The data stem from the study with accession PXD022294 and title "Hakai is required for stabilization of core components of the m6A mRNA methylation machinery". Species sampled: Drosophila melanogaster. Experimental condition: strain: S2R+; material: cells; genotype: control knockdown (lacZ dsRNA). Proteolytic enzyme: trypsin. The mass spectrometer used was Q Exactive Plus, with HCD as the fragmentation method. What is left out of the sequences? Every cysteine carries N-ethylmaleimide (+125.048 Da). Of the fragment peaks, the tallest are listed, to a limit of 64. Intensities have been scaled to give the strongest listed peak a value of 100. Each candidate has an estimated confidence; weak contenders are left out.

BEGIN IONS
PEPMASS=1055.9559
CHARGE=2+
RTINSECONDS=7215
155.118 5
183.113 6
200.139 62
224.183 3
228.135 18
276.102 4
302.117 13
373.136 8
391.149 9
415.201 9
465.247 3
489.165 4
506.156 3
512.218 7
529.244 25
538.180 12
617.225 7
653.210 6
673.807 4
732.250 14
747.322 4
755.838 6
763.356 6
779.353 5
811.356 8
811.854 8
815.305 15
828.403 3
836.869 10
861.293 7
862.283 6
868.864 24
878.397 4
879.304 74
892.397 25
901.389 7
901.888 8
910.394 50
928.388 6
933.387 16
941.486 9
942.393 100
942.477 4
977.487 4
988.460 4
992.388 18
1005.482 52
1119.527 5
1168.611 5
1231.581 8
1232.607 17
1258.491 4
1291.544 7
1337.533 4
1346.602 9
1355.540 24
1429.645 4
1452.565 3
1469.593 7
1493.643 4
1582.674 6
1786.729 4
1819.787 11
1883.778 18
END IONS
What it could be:
* NIPGM(ox)LNPHELPEDM(ox)QDE, probability 99%
PTMs: oxidation on M5 and oxidation on M15; Monoisotopic mass: 2109.8983 Da; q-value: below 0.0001; Measured neutral mass: 2109.897 Da; Order not fixed by the main ion series: N1-I2, G4-M5, H9-E10, P12-E13, Q16-E18
Peaks accounted for:
| m/z | ion |
|---|---|
| 391.149 | y3 |
| 538.180 | y4 |
| 653.210 | y5 |
| 879.304 | y7 |
| 992.388 | y8 |
| 1258.491 | y10 |
| 1355.540 | y11 |
| 1469.593 | y12 |
| 1582.674 | y13 |
| 1786.729 | y15 |
| 1883.778 | y16 |
| 942.393 | y16(2+) |
| 228.135 | b2 |
| 529.244 | b5 |
| 1119.527 | b10 |
| 1232.607 | b11 |
| 373.136 | y3-H2O |
| 815.305 | y7-CH4SO |
| 861.293 | y7-H2O |
| 862.283 | y7-NH3 |
| 928.388 | y8-CH4SO |
| 1291.544 | y11-CH4SO |
| 1337.533 | y11-H2O |
| 1452.565 | y12-NH3 |
| 1819.787 | y16-CH4SO |
| 910.394 | y16-CH4SO(2+) |
| 933.387 | y16-H2O(2+) |
| 465.247 | b5-CH4SO |
| 512.218 | b5-NH3 |
| 1168.611 | b11-CH4SO |
| 200.139 | a2 |
| 276.102 | M(ox)Q internal |
| 302.117 | PGM(ox) internal |
| 415.201 | IPGM(ox) internal |
| 489.165 | PEDM(ox) internal |
| 506.156 | DM(ox)QD internal |
| 617.225 | PEDM(ox)Q internal |
| 732.250 | PEDM(ox)QD internal |